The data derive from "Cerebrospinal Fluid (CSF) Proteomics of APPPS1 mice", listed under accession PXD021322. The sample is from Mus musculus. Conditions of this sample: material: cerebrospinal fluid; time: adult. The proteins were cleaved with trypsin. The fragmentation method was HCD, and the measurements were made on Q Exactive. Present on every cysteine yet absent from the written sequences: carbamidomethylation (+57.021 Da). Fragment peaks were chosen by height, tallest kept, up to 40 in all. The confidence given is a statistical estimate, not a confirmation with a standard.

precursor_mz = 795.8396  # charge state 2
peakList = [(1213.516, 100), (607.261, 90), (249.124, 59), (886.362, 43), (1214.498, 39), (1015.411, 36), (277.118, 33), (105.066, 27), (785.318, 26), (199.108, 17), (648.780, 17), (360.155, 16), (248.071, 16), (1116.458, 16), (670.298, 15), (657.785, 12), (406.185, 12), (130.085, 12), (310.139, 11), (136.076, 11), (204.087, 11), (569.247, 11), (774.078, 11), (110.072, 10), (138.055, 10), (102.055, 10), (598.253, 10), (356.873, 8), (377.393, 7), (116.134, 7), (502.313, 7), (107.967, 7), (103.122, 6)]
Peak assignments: 406.185 is y(3) | 569.247 is y(4) | 670.298 is y(5) | 785.318 is y(6) | 886.362 is y(7) | 1015.411 is y(8) | 1116.458 is y(9) | 1213.516 is y(10) | 607.261 is y(10) 2+ | 657.785 is y(11) 2+ | 277.118 is b(2) | 598.253 is y(10)-H2O 2+ | 648.780 is y(11)-H2O 2+ | 360.155 is b(3)-H2O | 102.055 is a(1) | 249.124 is a(2) | 199.108 is int. TP | 136.076 is imm(Y)
Putative IDs:
* EFTPTETDTYACR 0.99
Molecular formula: C67H99N17O26S | Precursor error: -1.3 ppm | Explained intensity: 74% | Backbone bonds with an ion: 9 of 12 | Observed mass: 1589.665 Da | Peptide ends: one end was not made by the enzyme | Order not shown by the fragments: E1-F2, A11-R13